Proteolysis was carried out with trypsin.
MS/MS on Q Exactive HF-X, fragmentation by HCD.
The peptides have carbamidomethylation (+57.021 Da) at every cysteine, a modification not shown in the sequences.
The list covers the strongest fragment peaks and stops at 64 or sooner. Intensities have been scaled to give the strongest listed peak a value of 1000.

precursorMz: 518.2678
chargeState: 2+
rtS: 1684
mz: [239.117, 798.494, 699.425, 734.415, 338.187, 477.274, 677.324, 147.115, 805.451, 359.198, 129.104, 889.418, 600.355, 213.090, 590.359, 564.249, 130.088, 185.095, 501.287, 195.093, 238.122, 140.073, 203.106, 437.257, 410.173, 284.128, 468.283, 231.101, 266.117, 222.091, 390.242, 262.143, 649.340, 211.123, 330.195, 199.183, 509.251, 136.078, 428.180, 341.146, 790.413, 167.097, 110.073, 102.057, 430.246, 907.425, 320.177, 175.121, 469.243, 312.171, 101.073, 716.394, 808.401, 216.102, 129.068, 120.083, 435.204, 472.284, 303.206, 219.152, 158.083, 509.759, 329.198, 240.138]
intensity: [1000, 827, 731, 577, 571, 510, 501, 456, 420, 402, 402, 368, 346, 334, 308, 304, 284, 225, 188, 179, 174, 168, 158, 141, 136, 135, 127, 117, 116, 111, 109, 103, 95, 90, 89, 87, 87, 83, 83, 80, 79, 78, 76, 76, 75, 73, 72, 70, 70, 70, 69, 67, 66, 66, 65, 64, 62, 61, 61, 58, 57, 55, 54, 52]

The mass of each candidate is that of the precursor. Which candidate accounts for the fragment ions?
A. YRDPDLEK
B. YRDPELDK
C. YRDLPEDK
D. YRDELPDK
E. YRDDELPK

D fits best. How many b and y ions match? 4 for A, 5 for B, 5 for C, 8 for D and 4 for E.

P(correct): 99%
Fragment assignments: 147.115: y1, 262.143: y2, 359.198: y3, 472.284: y4, 320.177: b2, 435.204: b3, 564.249: b4, 889.418: b7, 129.104: y1-18, 130.088: y1-17, 102.057: E immonium, 136.078: Y immonium